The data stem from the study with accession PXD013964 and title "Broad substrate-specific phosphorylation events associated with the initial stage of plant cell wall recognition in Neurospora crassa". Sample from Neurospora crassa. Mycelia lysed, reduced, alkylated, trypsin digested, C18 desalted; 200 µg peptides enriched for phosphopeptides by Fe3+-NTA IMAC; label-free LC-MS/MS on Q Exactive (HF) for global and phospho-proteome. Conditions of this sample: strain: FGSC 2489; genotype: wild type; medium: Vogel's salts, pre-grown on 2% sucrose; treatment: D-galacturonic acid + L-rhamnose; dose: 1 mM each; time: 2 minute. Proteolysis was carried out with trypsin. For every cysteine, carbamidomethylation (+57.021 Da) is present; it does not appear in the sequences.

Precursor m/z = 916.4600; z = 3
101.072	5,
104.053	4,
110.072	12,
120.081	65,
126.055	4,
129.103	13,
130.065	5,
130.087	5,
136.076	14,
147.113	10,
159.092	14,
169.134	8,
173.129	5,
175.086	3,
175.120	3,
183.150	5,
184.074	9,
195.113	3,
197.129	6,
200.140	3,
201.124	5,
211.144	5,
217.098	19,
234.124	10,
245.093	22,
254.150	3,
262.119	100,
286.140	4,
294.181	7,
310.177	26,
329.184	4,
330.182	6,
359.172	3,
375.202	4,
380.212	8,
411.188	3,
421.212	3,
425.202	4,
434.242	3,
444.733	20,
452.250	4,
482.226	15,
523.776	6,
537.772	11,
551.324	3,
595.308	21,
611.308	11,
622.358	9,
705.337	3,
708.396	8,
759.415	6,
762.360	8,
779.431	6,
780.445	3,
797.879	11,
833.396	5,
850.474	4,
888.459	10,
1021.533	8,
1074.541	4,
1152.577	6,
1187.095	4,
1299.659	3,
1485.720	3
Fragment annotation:
  104.053 imm. M
  110.072 imm. H
  120.081 imm. F
  129.103 y1-H2O+
  130.087 y1-NH3+
  136.076 imm. Y
  147.113 y1+
  159.092 imm. W
  169.134 int PV-CO
  173.129 int TV-CO
  183.150 int IP-CO
  195.113 int PP
  197.129 int PV
  201.124 int TV
  211.144 int IP
  234.124 a2+
  245.093 b2-NH3+
  254.150 int PVG
  262.119 b2+
  286.140 int LGD
  294.181 int PPV
  310.177 y2+
  329.184 int GTVA
  375.202 b3+
  425.202 y3+
  452.250 int PPVGT
  482.226 y4+
  551.324 int PPVGTV
  595.308 y5+
  708.396 y6+
  779.431 y7+
  850.474 y8+
  1021.533 y10+
  1152.577 y11+
  1187.095 y22++
  1299.659 y12+
  1485.720 y13+
Sequences that fit:
- FNIPPVGTVAHEWFMGNAAILGDYK, probability 99%
Elemental formula: C129H187N31O34S; Calculated mass: 2746.3577 Da; Share of listed intensity explained: 71%; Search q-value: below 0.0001; Protein: nicotinate phosphoribosyltransferase (nic-6, Q7SI03); Protein positions: 227-251; Protein's organism: Neurospora crassa; Observed mass: 2746.358 Da; Stretches of unproven order: F1-N2, P4-E12, G16-N17